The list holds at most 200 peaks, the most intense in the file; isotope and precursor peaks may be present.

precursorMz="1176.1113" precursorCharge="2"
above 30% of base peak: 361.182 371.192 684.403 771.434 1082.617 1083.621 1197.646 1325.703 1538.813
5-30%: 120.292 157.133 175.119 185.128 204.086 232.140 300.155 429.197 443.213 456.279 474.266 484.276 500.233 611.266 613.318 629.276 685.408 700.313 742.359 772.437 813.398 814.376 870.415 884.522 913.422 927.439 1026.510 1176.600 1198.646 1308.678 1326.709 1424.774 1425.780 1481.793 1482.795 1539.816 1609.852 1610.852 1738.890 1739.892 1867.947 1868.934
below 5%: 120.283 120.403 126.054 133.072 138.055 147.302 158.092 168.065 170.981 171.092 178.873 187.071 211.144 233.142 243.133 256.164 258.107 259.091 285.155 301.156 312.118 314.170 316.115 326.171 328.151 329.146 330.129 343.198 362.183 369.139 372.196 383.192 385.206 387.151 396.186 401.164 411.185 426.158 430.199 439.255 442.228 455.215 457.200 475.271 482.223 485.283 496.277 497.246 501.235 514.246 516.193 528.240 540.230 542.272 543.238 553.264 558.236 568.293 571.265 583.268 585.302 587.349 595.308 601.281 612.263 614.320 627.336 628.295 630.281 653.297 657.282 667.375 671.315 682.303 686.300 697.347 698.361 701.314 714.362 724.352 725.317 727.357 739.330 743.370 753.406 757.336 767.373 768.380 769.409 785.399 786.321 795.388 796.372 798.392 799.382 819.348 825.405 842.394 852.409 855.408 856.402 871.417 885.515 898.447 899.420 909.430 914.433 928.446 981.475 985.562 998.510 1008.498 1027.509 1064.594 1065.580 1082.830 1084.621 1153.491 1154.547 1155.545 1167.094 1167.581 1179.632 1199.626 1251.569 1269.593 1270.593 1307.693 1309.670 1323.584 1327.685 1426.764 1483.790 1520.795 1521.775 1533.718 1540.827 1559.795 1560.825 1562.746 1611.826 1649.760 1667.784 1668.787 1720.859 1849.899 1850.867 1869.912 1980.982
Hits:
  AIDALEEAGGVQDPTLSPLIEGR (prob. 99%)
Modifications: none
Molecular formula: C101H167N27O37
Calculated mass: 2350.2016 Da
Matched intensity: 77%
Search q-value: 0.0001
Order not fixed by the main ion series: A1-I2
Annotated peaks:
157.133	a2
158.092	y1-NH3
175.119	y1
185.128	b2
187.071	internal DA
211.144	internal PL
232.140	y2
233.142	y2 iso1
243.133	internal LE
258.107	internal EAG
259.091	internal EE
285.155	internal GVQ
300.155	b3
301.156	b3 iso1
312.118	internal EEA-H2O
314.170	internal ALE
330.129	internal EEA
343.198	a4
361.182	y3
362.183	y3 iso1
371.192	b4
372.196	b4 iso1
387.151	internal EEAG
429.197	internal DALE
430.199	internal DALE iso1
443.213	internal ALEE
456.279	a5
474.266	y4
475.271	y4 iso1
484.276	b5
485.283	b5 iso1
496.277	internal PTLSP
587.349	y5
595.308	b6-H2O
613.318	b6
614.320	b6 iso1
667.375	y6-NH3
684.403	y6
685.408	y6 iso1
714.362	a7
724.352	b7-H2O
742.359	b7
771.434	y7
772.437	y7 iso1
785.399	a8
795.388	b8-H2O
813.398	b8
852.409	b9-H2O
870.415	b9
871.417	b9 iso1
884.522	y8
909.430	b10-H2O
927.439	b10
928.446	b10 iso1
985.562	y9
998.510	a11
1008.498	b11-H2O
1026.510	b11
1027.509	b11 iso1
1082.617	y10
1083.621	y10 iso1
1084.621	y10 iso2
1167.094	precursor-H2O²⁺
1179.632	y11-H2O
1197.646	y11
1198.646	y11 iso1
1269.593	b13
1270.593	b13 iso1
1307.693	y12-H2O
1308.678	y12-NH3
1309.670	y12-NH3 iso1
1325.703	y12
1326.709	y12 iso1
1424.774	y13
1425.780	y13 iso1
1481.793	y14
1482.795	y14 iso1
1483.790	y14 iso2
1520.795	y15-H2O
1521.775	y15-NH3
1538.813	y15
1539.816	y15 iso1
1540.827	y15 iso2
1609.852	y16
1610.852	y16 iso1
1738.890	y17
1739.892	y17 iso1
1867.947	y18

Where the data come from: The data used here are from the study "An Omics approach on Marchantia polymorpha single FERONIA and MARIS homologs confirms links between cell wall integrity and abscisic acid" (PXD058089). The biological material was derived from Marchantia polymorpha. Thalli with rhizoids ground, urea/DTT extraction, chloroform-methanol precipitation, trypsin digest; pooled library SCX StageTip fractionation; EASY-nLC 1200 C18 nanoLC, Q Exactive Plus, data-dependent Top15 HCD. The digesting enzyme was trypsin. Tandem mass spectra were obtained on Q Exactive Plus by means of HCD fragmentation.